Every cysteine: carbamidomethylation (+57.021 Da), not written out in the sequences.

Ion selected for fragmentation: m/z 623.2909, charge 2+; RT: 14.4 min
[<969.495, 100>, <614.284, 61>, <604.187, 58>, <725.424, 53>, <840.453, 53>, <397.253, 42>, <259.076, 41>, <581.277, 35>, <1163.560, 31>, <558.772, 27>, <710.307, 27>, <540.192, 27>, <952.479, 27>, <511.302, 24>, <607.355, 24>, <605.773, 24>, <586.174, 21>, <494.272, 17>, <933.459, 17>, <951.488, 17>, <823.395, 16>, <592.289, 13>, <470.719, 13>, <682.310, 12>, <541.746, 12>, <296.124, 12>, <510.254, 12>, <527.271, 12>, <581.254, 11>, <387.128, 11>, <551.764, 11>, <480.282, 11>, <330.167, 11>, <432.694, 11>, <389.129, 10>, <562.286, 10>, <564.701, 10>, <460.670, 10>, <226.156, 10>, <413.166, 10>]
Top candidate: EM[Oxidation]EDTLNHLK (prob. 99%)
PTMs: oxidation on M2
Calculated mass: 1244.5707 Da
Precursor error: -2.8 ppm
Explained intensity: 57%
Backbone bonds with an ion: 6 of 9
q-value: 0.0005
Protein match: Insulin-like growth factor-binding protein 3 (IGFBP3, P20959)
Organism: Bos taurus
Observed mass: 1244.567 Da
Order not shown by the fragments: T5-L6, H8-K10
Marked peaks: 259.076 is b2-H2O; 397.253 is y3; 494.272 is y4-NH3; 511.302 is y4; 558.772 is y9++; 604.187 is b5-H2O; 607.355 is y5-NH3; 614.284 is p-H2O++; 725.424 is y6; 840.453 is y7; 951.488 is y8-H2O; 952.479 is y8-NH3; 969.495 is y8

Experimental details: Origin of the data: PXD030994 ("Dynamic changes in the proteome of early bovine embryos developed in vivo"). organism=Bos taurus. The sample: strain: Holstein (donor dams); material: pooled embryos; setting: developed in vivo; time: 8-12 cell stage. Proteins were cut into peptides with trypsin. Data acquired on timsTOF Pro.